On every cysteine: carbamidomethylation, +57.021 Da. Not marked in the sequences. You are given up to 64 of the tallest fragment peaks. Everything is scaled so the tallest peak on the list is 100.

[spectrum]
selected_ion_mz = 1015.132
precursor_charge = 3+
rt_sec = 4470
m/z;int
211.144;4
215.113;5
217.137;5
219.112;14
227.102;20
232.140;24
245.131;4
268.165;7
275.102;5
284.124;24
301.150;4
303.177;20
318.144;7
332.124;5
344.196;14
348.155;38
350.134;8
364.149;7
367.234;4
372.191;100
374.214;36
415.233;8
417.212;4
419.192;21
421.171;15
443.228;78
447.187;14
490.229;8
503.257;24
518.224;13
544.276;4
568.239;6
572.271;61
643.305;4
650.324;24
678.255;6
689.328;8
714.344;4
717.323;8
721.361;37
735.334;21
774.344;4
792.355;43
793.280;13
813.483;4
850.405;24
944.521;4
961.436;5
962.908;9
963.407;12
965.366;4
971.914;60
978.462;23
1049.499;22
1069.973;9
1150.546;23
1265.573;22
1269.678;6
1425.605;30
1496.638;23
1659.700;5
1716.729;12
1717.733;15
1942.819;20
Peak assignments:
* 232.14 = y2+
* 303.18 = y3+
* 374.21 = y4+
* 503.26 = y5+
* 650.32 = y6+
* 721.36 = y7+
* 850.41 = y8+
* 978.46 = y9+
* 1049.50 = y10+
* 1150.55 = y11+
* 1265.57 = y12+
* 1425.61 = y13+
* 1496.64 = y14+
* 1659.70 = y15+
* 1716.73 = y16+
* 1942.82 = y18+
* 971.91 = y18++
* 1069.97 = y20++
* 372.19 = b3+
* 443.23 = b4+
* 572.27 = b5+
* 735.33 = b6+
* 792.36 = b7+
* 215.11 = y2-NH3+
* 961.44 = y9-NH3+
* 962.91 = y18-H2O++
* 963.41 = y18-NH3++
* 717.32 = b6-H2O+
* 774.34 = b7-H2O+
* 344.20 = a3+
* 415.23 = a4+
* 544.28 = a5+
* 211.14 = internal LP
* 219.11 = internal FA
* 227.10 = internal PE
* 268.17 = internal GLP
* 284.12 = internal PEG
* 301.15 = internal TAQ
* 332.12 = internal EYG-H2O
* 348.16 = internal FAE
* 350.13 = internal EYG
* 364.15 = internal AEY
* 367.23 = internal GLPV
* 419.19 = internal AFEA
* 421.17 = internal AEYG
* 447.19 = internal PEGY
* 518.22 = internal PEGYA
* 643.31 = internal PVPEGY
* 678.26 = internal PEGYAC
* 1717.73 = y16+ isotope
ID: (-17.03)-QLFAEYGLPVPEGYACDTAQEAFEAAGR
Confidence: 99%
Also possible: -
Elemental formula: C136H195N33O45S | Theoretical neutral mass: 3042.3706 Da | Intensity explained: 93% | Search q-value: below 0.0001 | Protein: Succinate--CoA ligase [ADP-forming] subunit beta (sucC, B6EHV6) | Location: 10-37 | Protein's organism: Aliivibrio salmonicida

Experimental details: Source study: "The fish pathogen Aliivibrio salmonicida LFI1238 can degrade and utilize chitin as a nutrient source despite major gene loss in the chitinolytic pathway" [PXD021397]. The sample was prepared from Aliivibrio salmonicida LFI1238. Cultures in minimal medium with 1% beta-chitin harvested at mid-exponential phase; supernatant, pellet and chitin-bound fractions; BugBuster lysis, TCA precipitation, short SDS-gel cleanup, in-gel trypsin digestion, C18 ZipTip; label-free LC-MS/MS on Q Exactive. Conditions of this sample: strain: LFI1238; medium: minimal medium with 1% beta-chitin as sole carbon source; time: mid-exponential phase. Protease used: trypsin. Run on Q Exactive, fragmented with HCD.